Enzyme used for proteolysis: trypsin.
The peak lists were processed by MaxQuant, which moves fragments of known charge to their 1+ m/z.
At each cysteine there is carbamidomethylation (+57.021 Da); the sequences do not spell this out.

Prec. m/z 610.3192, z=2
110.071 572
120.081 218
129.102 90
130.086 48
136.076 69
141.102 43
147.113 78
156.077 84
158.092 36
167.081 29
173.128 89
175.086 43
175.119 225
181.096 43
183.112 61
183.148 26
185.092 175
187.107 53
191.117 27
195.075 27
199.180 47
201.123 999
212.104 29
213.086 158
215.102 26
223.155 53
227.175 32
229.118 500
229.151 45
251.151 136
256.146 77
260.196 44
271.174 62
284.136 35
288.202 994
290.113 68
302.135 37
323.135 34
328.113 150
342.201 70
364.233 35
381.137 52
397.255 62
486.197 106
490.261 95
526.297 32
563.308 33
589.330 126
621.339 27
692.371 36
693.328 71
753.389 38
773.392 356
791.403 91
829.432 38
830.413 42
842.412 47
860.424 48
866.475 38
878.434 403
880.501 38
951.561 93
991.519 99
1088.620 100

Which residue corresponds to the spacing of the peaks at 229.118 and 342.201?
That is a gap of 113.083, so it matches leucine or isoleucine (L/I) (residue mass 113.084).

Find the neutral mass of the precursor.
1218.624 Da, calculated as (m/z − 1.00728) × 2.

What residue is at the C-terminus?
Arginine, i.e. R.

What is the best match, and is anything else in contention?
DLISW(+15.99)VSDIR
Confidence: 90%

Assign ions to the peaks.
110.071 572 unknown
120.081 218 unknown
129.102 90 unknown
130.086 48 unknown
136.076 69 unknown
141.102 43 unknown
147.113 78 unknown
156.077 84 unknown
158.092 36 y1-NH3
167.081 29 unknown
173.128 89 unknown
175.086 43 unknown
175.119 225 y1
181.096 43 unknown
183.112 61 unknown
183.148 26 unknown
185.092 175 unknown
187.107 53 internal-VS
191.117 27 unknown
195.075 27 unknown
199.180 47 internal-LI-CO
201.123 999 a2
212.104 29 unknown
213.086 158 unknown
215.102 26 unknown
223.155 53 unknown
227.175 32 internal-LI
229.118 500 b2
229.151 45 unknown
251.151 136 unknown
256.146 77 unknown
260.196 44 unknown
271.174 62 y2-NH3
284.136 35 unknown
288.202 994 y2
290.113 68 internal-SW(+15.99)
302.135 37 internal-VSD
323.135 34 unknown
328.113 150 unknown
342.201 70 b3
364.233 35 unknown
381.137 52 unknown
397.255 62 unknown
486.197 106 unknown
490.261 95 y4
526.297 32 unknown
563.308 33 unknown
589.330 126 y5
621.339 27 unknown
692.371 36 unknown
693.328 71 unknown
753.389 38 unknown
773.392 356 y6-H2O
791.403 91 y6
829.432 38 unknown
830.413 42 unknown
842.412 47 unknown
860.424 48 y7-H2O
866.475 38 unknown
878.434 403 y7
880.501 38 unknown
951.561 93 unknown
991.519 99 y8
1088.620 100 unknown

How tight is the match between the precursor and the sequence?
Taking 610.3195 as the calculated m/z, the error equals -0.5 ppm.

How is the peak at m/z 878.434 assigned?
The peak at m/z 878.434 is y7: the last 7 residues (SWVSDIR), charge 1+.